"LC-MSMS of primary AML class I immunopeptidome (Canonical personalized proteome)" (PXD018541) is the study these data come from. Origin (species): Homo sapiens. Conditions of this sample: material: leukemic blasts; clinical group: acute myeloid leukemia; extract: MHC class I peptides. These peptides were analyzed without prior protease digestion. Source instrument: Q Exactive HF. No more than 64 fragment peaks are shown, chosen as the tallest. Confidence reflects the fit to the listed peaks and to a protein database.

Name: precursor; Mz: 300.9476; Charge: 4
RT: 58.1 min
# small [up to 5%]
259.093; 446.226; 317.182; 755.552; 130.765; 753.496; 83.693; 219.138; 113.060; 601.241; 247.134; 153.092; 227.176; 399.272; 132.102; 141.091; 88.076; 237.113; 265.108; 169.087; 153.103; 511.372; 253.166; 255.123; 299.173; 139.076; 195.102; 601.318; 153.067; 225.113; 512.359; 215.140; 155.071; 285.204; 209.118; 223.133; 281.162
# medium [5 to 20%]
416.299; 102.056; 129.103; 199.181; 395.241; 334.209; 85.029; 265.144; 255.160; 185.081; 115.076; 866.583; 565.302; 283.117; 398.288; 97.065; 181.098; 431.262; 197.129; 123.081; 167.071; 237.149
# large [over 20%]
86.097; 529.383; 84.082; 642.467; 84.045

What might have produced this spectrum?
KSTELLIRKL (0.99)

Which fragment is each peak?
84.05: immonium E-H2O, 84.08: immonium K-NH3, 86.10: immonium L/I, 102.06: immonium E, 132.10: y1, 199.18: LL-CO internal, 227.18: LL internal, 285.20: RK internal, 299.17: b3-H2O, 317.18: b3, 398.29: y3-H2O, 399.27: y3-NH3, 416.30: y3, 446.23: b4, 511.37: y4-H2O, 512.36: y4-NH3, 529.38: y4, 642.47: y5, 755.55: y6, 866.58: y7-H2O

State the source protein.
Histone H3.3 (H3-3A, P84243), residues 57 to 66; the same sequence is also encoded elsewhere (other genes: 5).

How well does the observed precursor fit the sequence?
The expected m/z is 300.9473, making the error +0.9 ppm.